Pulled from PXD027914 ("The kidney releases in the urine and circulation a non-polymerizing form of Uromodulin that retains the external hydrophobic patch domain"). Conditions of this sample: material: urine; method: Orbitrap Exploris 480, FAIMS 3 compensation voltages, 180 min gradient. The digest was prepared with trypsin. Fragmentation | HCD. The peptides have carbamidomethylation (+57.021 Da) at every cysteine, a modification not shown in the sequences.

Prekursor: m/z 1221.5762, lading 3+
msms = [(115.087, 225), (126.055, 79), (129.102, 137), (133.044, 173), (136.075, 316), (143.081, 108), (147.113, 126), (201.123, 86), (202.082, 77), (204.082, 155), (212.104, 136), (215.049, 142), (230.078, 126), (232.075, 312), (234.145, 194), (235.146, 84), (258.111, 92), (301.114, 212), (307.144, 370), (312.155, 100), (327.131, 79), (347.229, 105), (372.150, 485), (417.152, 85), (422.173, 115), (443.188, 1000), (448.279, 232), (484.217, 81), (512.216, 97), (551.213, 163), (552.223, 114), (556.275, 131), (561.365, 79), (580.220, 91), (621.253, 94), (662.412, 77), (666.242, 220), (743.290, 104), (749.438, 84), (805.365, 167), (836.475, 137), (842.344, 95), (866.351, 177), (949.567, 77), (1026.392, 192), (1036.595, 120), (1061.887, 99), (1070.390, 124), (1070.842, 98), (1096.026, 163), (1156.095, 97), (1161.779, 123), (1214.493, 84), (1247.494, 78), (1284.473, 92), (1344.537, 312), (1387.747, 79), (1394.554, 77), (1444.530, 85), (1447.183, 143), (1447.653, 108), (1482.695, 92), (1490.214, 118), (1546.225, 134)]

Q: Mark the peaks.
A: 147.113 (y1 +K), 234.145 (y2 +S), 347.229 (y3 +L), 448.279 (y4 +T), 561.365 (y5 +L), 662.412 (y6 +T), 749.438 (y7 +S), 836.475 (y8 +S), 949.567 (y9 +L), 1036.595 (y10 +S), 1387.747 (y13 +STY), 1096.026 (y20^2), 1490.214 (y28^2), 143.081 (b1 +[Carbamyl]-V), 258.111 (b2 +D), 372.150 (b3 +N), 443.188 (b4 +A), 556.275 (b5 +L), 129.102 (y1-18), 115.087 (a1), 201.123 (internal VT), 202.082 (internal NS), 230.078 (internal DN), 301.114 (internal DNA), 136.075 (imm(Y))

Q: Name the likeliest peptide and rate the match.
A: [Carbamyl]-VDNALQSGNSQESVTEQDSKDSTYSLSSTLTLSK (0.90)

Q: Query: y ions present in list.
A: y1, y2, y3, y4, y5, y6, y7, y8, y9, y10, y13, y20 and y28.